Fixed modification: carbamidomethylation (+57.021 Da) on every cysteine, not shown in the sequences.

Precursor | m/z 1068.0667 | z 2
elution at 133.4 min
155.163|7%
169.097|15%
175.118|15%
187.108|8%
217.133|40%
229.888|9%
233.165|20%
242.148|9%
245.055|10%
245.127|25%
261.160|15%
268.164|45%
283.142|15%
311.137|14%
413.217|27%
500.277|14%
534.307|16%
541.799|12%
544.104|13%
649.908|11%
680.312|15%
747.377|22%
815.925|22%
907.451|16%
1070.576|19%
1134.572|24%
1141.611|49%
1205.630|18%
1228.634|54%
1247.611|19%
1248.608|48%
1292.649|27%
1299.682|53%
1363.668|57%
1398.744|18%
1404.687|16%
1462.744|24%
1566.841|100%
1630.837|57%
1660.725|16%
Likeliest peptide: FIPFPAVASANICNVVLM(ox)R (probable)
Modifications: oxidation on M18 | Precursor mass error: +5.7 ppm | Share of listed intensity explained: 62% | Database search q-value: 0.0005 | Protein match: SFXN5 (MEDL_6910, A0A8S3Q6Y0) | Residues: 434-452 | Taxon: Mytilus edulis | Observed mass: 2134.119 Da | Order not fixed by the main ion series: F1-I2, P3-F4, P5-A6, N11-I12, C13-V15, V16-M18
Ion assignments:
155.163|7% none
169.097|15% none
175.118|15% y_1
187.108|8% none
217.133|40% none
229.888|9% none
233.165|20% a_2
242.148|9% internal AVA
245.055|10% none
245.127|25% none
261.160|15% b_2
268.164|45% internal PAV
283.142|15% none
311.137|14% none
413.217|27% internal PFPA
500.277|14% none
534.307|16% y_4
541.799|12% none
544.104|13% none
649.908|11% none
680.312|15% none
747.377|22% none
815.925|22% y_15^2
907.451|16% y_7
1070.576|19% y_9-CH4SO
1134.572|24% y_9
1141.611|49% y_10-CH4SO
1205.630|18% y_10
1228.634|54% none
1247.611|19% none
1248.608|48% none
1292.649|27% y_11
1299.682|53% y_12-CH4SO
1363.668|57% y_12
1398.744|18% y_13-CH4SO
1404.687|16% none
1462.744|24% y_13
1566.841|100% y_15-CH4SO
1630.837|57% y_15
1660.725|16% none

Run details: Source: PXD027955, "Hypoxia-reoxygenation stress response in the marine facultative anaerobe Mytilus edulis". The sample was taken from Mytilus edulis. The sample: material: digestive gland mitochondria; extract: phosphoprotein enrichment; treatment: hypoxia-reoxygenation (10 min anoxia, 15 min reoxygenation). Digestion was done with trypsin. Acquisition instrument: Q Exactive.